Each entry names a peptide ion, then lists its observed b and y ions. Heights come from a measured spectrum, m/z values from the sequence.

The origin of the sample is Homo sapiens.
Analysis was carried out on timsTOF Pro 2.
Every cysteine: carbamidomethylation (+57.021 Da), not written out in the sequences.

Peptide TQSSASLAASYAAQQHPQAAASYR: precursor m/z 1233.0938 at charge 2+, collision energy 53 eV
(338.18 2359) <y2>,(496.25 1461) <y4>,(567.29 6406) <y5>,(638.33 9999) <y6>,(863.44 6293) <y8>,(1000.50 3596) <y9>
(1138.54 2810) <b12>,(1327.65 4382) <y12>,(1602.75 4382) <b16>,(1648.78 1124) <y15>

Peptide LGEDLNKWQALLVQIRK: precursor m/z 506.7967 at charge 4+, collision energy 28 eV
(544.36 2632) <y4>,(643.42 8158) <y5>,(748.96 6576) <y12^2>,(770.40 9999) <b7>,(861.48 2632) <b15^2>,(940.63 2632) <y8>

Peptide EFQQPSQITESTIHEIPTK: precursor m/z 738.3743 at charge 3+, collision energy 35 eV
(345.21 7382) <y3>,(405.18 8334) <b3>,(458.30 1190) <y4>,(513.28 6430) <y9^2>,(533.24 5478) <b4>,(628.33 7260) <y11^2>
(792.42 6069) <y14^2>,(837.48 2500) <y7>,(840.94 6664) <y15^2>,(1025.56 7021) <y9>,(1489.72 9999) <b13>

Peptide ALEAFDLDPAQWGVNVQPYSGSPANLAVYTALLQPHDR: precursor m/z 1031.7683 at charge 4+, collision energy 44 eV
(385.21 4468) <b4>,(524.26 8083) <y4>,(532.28 7659) <b5>,(652.32 6172) <y5>,(760.39 7874) <b7>,(765.40 5319) <y6>
(875.41 4680) <b8>,(962.01 4680) <y18^2>,(1050.57 9999) <y9>,(1135.58 8298) <y21^2>,(1171.56 2340) <b11>,(1199.61 2340) <y22^2>
(1213.63 4680) <y10>

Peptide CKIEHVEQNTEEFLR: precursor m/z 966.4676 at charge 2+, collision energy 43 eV
(289.13 1409) <b2>,(402.22 4226) <b3>,(531.26 8168) <b4>,(564.31 9999) <y4>,(668.32 1549) <b5>,(693.36 7040) <y5>
(767.39 4929) <b6>,(794.40 5912) <y6>,(896.43 6054) <b7>,(908.45 6054) <y7>,(1024.49 8168) <b8>,(1036.51 1409) <y8>
(1165.55 6054) <y9>,(1264.62 1409) <y10>

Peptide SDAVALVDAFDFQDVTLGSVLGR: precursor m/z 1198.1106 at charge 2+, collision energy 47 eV
(274.10 4716) <b3>,(345.22 4340) <y3>,(373.17 2452) <b4>,(444.21 5756) <b5>,(444.29 4340) <y4>,(531.32 3962) <y5>
(557.29 9809) <b6>,(588.35 9999) <y6>,(656.36 8114) <b7>,(701.43 2452) <y7>,(771.39 5283) <b8>,(802.48 1981) <y8>
(842.43 2075) <b9>,(901.55 1037) <y9>,(989.49 1132) <b10>,(1016.57 2925) <y10>,(1104.52 5190) <b11>,(1144.63 2358) <y11>
(1251.59 4057) <b12>,(1291.70 2358) <y12>,(1379.65 4433) <b13>,(1406.73 2925) <y13>,(1494.67 2358) <b14>,(1553.80 3491) <y14>
(1593.74 1037) <b15>,(1624.83 2075) <y15>